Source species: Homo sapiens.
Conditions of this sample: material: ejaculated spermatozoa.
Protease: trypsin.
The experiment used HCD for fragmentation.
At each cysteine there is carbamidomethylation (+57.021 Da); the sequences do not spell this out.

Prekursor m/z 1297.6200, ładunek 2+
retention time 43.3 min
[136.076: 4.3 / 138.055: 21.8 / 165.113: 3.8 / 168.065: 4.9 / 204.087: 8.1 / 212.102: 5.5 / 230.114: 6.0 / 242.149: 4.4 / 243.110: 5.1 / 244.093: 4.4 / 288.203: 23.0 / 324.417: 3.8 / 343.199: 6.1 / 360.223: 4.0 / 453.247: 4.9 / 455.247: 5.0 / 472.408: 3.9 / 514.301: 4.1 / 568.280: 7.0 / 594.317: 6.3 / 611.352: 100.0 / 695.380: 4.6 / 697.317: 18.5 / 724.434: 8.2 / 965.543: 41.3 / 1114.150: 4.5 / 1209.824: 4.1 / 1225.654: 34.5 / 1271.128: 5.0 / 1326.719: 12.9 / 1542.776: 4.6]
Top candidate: QTLQN[Deamidated]EYSSTDTPYPGSLPPELR (low) or QTLQNEYSSTDTPYPGSLPPELR isolated at M+1 (low) or QTLQ[Deamidated]NEYSSTDTPYPGSLPPELR (very low)
Observed mass: 2593.225 Da
Peak labels (top candidate): 288.203 y2; 514.301 y4; 611.352 y5; 724.434 y6; 965.543 y9; 1225.654 y11; 1326.719 y12; 1542.776 y14; 230.114 b2; 343.199 b3; 594.317 y5-NH3; 212.102 b2-H2O; 453.247 b4-H2O; 568.280 b5-H2O; 697.317 b6-H2O; 242.149 int. LQ; 244.093 int. QN[Deamidated]; 136.076 imm Y